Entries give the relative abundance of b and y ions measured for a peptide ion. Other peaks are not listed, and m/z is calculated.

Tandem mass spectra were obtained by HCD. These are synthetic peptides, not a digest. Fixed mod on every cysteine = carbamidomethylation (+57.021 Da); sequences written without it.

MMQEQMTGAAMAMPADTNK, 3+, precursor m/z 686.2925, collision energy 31
131.0815 2 y2++
147.1128 59 y1
261.1557 21 y2
263.0883 3 b2
323.1638 28 y6++
362.2034 12 y3
424.2025 8 y8++
477.2303 16 y4
548.2675 11 y5
645.3203 91 y6
648.2480 3 b5
776.3607 24 y7
779.2885 3 b6
847.3978 100 y8
880.3362 2 b7
937.3576 8 b8
978.4383 3 y9
1008.3947 25 b9
1079.4319 11 b10
1278.5817 1 y13
1281.5094 2 b12

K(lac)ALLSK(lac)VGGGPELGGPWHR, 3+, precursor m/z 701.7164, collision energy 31
175.1190 70 y1
272.1605 66 b2
298.1586 11 y4++
312.1779 21 y2
326.6693 7 y5++
385.2445 100 b3
393.2420 3 b6++
411.7221 2 y7++
476.2434 3 y8++
498.3286 9 b4
499.7977 3 b9++
524.7698 22 y9++
553.2805 14 y10++
581.7913 4 y11++
585.3607 10 b5
595.3099 32 y4
610.3020 38 y12++
641.3561 17 b12++
652.3314 20 y5
659.8362 15 y13++
709.3528 61 y6
726.4089 1 b14++
759.8942 3 y14++
785.4767 8 b6
803.4102 38 y15++
822.4370 18 y7
859.9523 15 y16++
884.5452 6 b7
896.4856 1 b17++
916.4943 30 y17++
951.4796 12 y8
952.0129 9 y18++
998.5881 2 b9
1048.5323 15 y9
1055.6095 6 b10
1105.5537 8 y10
1162.5752 21 y11
1219.5967 61 y12
1281.7048 6 b12
1318.6650 13 y13
1508.8319 1 b15
1518.7811 1 y14

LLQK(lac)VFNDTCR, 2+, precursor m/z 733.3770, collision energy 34
175.1190 100 y1
227.1754 90 b2
355.2340 36 b3
401.2471 13 b6++
555.3501 20 b4
676.8350 9 y10++

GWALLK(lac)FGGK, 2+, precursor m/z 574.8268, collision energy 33
147.1128 16 y1
204.1343 8 y2
244.1080 100 b2
261.1557 30 y3
315.1452 52 b3
408.2242 71 y4
417.7578 4 y7++
428.2292 7 b4
608.3402 54 y5
721.4243 61 y6
741.4294 4 b6
834.5084 47 y7
905.5455 79 y8

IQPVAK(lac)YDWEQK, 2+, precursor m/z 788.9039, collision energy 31
147.1128 96 y1
242.1499 100 b2
275.1714 6 y2
339.2027 18 b3
570.2720 4 y8++
590.2933 25 y4
705.3203 10 y5
715.8512 3 b11++
868.3835 22 y6
1068.4996 12 y7
1139.5367 27 y8
1238.6052 10 y9
1335.6580 19 y10

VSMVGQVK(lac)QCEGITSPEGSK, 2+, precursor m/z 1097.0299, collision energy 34
147.1128 8 y1
187.1077 9 b2
291.1663 33 y3
318.1482 16 b3
417.2166 10 b4
420.2089 6 y4
517.2617 100 y5
602.2966 20 b6
604.2937 47 y6
705.3414 61 y7
875.4469 38 y9
1004.4895 12 y10

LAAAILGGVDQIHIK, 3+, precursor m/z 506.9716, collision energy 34
147.1128 15 y1
185.1284 67 b2
256.1656 65 b3
260.1969 12 y2
327.2027 37 b4
377.2163 2 y6++
397.2558 42 y3
426.7505 2 y7++
440.2867 11 b5
455.2613 5 y8++
483.7720 13 y9++
510.3398 11 y4
540.3140 10 y10++
638.3984 15 y5
753.4254 40 y6
852.4938 8 y7
909.5153 22 y8
966.5367 100 y9
1079.6207 43 y10
1192.7048 4 y11